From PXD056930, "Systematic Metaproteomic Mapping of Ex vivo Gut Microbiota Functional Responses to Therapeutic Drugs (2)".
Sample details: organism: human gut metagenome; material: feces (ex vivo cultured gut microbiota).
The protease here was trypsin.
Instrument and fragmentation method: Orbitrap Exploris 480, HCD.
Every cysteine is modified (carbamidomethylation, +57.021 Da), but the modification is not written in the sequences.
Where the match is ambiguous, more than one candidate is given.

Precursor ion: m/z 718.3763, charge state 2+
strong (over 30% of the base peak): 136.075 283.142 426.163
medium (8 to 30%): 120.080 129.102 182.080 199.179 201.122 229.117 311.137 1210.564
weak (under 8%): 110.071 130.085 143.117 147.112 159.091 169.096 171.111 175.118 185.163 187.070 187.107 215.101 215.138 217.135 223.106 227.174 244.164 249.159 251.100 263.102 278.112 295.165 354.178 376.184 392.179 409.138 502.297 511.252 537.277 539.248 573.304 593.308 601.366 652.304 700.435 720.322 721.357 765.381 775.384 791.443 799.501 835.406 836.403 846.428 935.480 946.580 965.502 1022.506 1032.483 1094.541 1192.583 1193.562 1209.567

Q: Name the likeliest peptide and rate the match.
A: LIDESLLDQYAR (99%)

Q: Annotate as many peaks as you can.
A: y1+ +R = 175.118, y4+ +QYA = 537.277, y5+ +D = 652.304, y6+ +L = 765.381, y8+ +SL = 965.502, y9+ +E = 1094.541, y10+ +D = 1209.567, b2+ +LI = 227.174, a2+ = 199.179, imm. Y = 136.075, y10+ 13C = 1210.564

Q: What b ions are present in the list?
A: b2.

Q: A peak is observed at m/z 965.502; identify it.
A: m/z 965.502, ion y8+, the last 8 residues (SLLDQYAR), charge 1+.

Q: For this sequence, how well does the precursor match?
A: Calculation gives m/z 718.3750, hence an error of +1.8 ppm.